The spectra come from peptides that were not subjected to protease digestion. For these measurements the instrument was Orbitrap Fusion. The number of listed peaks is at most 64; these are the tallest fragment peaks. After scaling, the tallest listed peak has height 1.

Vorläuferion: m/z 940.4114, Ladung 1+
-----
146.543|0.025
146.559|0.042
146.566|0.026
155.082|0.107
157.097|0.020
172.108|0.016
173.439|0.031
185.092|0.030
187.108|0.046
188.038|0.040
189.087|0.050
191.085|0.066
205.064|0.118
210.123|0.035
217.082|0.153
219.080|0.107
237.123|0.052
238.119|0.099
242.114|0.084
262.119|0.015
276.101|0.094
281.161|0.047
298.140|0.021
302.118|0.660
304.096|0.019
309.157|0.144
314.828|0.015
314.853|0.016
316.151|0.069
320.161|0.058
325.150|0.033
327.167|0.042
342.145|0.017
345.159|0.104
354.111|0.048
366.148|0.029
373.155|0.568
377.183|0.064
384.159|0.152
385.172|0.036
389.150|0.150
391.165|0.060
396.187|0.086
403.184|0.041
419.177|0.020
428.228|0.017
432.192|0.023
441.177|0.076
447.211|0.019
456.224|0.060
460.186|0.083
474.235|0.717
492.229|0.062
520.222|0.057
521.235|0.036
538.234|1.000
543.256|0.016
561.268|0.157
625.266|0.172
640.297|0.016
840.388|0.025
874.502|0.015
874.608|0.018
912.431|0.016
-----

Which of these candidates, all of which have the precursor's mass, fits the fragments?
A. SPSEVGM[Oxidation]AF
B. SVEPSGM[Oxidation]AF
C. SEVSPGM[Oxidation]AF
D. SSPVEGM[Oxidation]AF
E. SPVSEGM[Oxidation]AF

Option: C; peptide: SEVSPGM[Oxidation]AF.

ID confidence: 99%
Matched peaks:
189.09  a2
217.08  b2
237.12  y2
242.11  internal-SPG
276.10  internal-GM[Oxidation]A
302.12  internal-PGM[Oxidation]
316.15  b3
320.16  y3-CH4SO
366.15  y3-H2O
373.16  internal-PGM[Oxidation]A
377.18  y4-CH4SO
384.16  y3
385.17  b4-H2O
389.15  internal-SPGM[Oxidation]
403.18  b4
441.18  y4
474.24  y5-CH4SO
538.23  y5
561.27  y6-CH4SO
625.27  y6
640.30  b7-CH4SO